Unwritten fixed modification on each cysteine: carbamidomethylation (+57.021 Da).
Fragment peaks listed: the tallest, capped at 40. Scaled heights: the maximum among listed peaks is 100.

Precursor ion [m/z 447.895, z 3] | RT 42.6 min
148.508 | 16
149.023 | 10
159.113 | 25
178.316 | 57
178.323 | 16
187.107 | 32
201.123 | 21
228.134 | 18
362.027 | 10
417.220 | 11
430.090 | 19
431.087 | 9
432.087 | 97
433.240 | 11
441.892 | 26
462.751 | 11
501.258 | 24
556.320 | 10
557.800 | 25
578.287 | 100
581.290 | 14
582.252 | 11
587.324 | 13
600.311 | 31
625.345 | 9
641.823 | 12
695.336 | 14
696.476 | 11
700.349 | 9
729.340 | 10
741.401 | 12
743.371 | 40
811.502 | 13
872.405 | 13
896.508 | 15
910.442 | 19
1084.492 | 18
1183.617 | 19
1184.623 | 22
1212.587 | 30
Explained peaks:
m/z 578.287: y9^2+
m/z 743.371: c6
m/z 187.107: b2
m/z 600.311: z5
m/z 1212.587: c10
m/z 441.892: precursor-18^3+
m/z 159.113: a2
m/z 910.442: z7
m/z 1084.492: c9
m/z 433.240: c4
Proposed peptides:
#1 SVTQYFDPEKK, 98%
PTMs: none | Chemical formula: C61H92N14O20 | Calculated mass: 1340.6612 Da | Share of listed intensity explained: 38% | Bond coverage: 5 of 10 | Observed mass: 1340.663 Da | Order not fixed by the main ion series: S1-V2, T3-Q4, Y5-F6, D7-E9

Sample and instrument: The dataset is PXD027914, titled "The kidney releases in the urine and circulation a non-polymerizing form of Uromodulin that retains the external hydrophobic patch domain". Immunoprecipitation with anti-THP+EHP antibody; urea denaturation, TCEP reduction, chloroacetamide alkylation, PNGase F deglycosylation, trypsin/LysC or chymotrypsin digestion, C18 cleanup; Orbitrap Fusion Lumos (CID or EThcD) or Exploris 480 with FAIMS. Experimental condition: organism: Homo sapiens; method: Orbitrap Fusion Lumos, trypsin digest, EThcD. Digestion: trypsin. Fragmented using EThcD.